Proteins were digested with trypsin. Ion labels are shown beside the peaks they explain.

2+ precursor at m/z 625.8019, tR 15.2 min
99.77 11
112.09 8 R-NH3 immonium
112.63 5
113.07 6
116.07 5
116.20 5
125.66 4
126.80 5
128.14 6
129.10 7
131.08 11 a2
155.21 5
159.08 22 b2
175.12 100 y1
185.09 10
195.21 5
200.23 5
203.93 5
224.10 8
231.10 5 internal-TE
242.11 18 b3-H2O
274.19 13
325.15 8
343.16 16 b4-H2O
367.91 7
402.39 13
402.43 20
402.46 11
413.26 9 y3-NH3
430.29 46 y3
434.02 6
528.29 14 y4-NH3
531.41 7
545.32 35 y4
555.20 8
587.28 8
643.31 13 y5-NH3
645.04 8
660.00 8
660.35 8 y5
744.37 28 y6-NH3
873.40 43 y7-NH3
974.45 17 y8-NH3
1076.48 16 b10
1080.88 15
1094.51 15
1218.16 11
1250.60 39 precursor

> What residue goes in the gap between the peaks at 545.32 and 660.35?
Difference 115.03, in line with aspartate (D) (residue mass 115.03).

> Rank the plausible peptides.
1. ASTTETDDVRR (almost certain, 99%)

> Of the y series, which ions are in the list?
y1, y3, y4 and y5.